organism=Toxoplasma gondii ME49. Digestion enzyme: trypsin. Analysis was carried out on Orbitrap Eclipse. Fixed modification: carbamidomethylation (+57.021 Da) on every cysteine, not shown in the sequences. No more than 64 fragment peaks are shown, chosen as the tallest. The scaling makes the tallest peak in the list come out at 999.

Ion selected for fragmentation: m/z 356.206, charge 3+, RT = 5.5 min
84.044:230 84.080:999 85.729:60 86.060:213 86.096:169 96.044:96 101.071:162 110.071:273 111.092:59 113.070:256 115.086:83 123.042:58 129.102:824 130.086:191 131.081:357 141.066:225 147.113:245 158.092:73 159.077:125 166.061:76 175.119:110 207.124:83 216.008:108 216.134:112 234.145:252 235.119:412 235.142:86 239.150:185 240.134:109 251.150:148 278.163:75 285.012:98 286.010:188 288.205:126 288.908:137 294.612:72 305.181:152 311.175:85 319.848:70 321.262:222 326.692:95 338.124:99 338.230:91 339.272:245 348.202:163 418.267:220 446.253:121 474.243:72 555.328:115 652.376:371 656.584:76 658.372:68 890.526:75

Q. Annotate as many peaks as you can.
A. 147.113 y1+; 234.145 y2+; 305.181 y3+; 418.267 y4+; 555.328 y5+; 278.163 y5++; 652.376 y6+; 326.692 y6++; 159.077 b2+; 129.102 y1-H2O+; 130.086 y1-NH3+; 216.134 y2-H2O+; 890.526 y8-H2O+; 446.253 y8-NH3++; 141.066 b2-H2O+; 131.081 a2+; 348.202 int(PHL); 84.044 imm. Q-NH3; 84.080 imm. K-NH3; 86.096 imm. L/I; 101.071 imm. Q; 110.071 imm. H

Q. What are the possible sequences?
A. GTQKPHLASK
Conf.: 99%

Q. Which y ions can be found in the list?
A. y1, y2, y3, y4, y5 and y6.

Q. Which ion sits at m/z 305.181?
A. The signal at m/z 305.181 corresponds to y3+, namely the last 3 residues (ASK), charge 1+.

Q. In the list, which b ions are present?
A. b2.